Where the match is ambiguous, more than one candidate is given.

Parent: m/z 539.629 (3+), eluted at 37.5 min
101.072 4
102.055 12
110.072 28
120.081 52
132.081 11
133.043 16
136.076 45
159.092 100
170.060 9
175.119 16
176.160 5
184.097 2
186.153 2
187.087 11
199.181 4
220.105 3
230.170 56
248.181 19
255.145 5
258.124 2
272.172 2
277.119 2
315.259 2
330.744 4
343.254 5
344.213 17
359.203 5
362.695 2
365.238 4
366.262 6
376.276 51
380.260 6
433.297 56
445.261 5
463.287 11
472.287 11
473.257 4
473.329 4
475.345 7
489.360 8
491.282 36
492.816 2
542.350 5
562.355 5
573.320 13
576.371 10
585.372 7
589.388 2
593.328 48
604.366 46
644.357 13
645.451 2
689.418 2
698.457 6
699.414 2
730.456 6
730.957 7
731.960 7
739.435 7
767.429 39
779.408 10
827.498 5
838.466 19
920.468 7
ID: [TMT6plex]-NFLYAWC[Carbamidomethyl]GK[TMT6plex]
Confidence: secure
Also possible: none close
Modifications: a TMT 6/10/11-plex tag on the N-terminus, carbamidomethylation on C7 and a TMT 6/10/11-plex tag on K9; Formula: C71[13C]8H115N15[15N]2O17S; Explained intensity: 67%; Species: Homo sapiens
Peak assignments: 159.092 (Imm-W) | 230.170 (cleaved tag) | 433.297 (y2) | 120.081 (Imm-F) | 376.276 (y1) | 593.328 (y3) | 604.366 (b3) | 136.076 (Imm-Y) | 767.429 (b4) | 491.282 (b2) | 838.466 (b5) | 344.213 (b1) | 133.043 (Imm-C(cam)) | 463.287 (a2) | 576.371 (a3) | 779.408 (y4) | 739.435 (a4) | 258.124 (internal AW)
Further peaks fit a co-eluting peptide: [TMT6plex]-ASGQAFELILSPR (3+), giving 175.119 (y1) | 272.172 (y2) | 359.203 (y3) | 445.261 (b3) | 472.287 (y4) | 573.320 (b4) | 585.372 (y5) | 644.357 (b5) | 698.457 (y6) | 827.498 (y7) | 920.468 (b7)

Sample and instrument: Species sampled: Homo sapiens. Peptides were produced with trypsin as the protease. Precursor fragmentation: HCD.